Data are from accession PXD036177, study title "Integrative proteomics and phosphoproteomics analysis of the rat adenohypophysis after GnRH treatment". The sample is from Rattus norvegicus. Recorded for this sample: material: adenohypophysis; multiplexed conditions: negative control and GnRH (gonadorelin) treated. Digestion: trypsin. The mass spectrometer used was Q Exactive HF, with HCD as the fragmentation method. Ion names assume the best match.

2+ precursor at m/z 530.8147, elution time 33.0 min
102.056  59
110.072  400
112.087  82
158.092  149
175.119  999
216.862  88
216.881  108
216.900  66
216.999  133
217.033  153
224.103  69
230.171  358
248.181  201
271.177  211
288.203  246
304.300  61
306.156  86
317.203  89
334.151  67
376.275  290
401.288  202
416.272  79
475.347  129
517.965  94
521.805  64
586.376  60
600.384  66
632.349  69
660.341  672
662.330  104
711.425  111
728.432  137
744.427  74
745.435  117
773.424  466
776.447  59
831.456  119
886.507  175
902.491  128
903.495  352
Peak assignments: 175.119 -> y1 +R, 288.203 -> y2 +L, 401.288 -> y3 +I, 744.427 -> y6 +VDE, 317.203 -> b1 +[+229.1629]-S, 416.272 -> b2 +V, 660.341 -> b4 +DE, 773.424 -> b5 +I, 886.507 -> b6 +L, 158.092 -> y1-NH3, 271.177 -> y2-NH3, 632.349 -> a4, 745.435 -> a5, 521.805 -> precursor-H2O²⁺, 102.056 -> imm E, 112.087 -> imm R-NH3, 230.171 -> cleaved tag
Best hit: [+229.1629]-SVDEILR
Match confidence: 95%
Not ruled out: n/a
Mods: a TMT 6/10/11-plex tag on the N-terminus
Molecular formula: C43[13C]4H82N11[15N]O15
Theoretical neutral mass: 1059.6127 Da
Bond coverage: 5 of 6
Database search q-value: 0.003
Precursor neutral mass: 1059.615 Da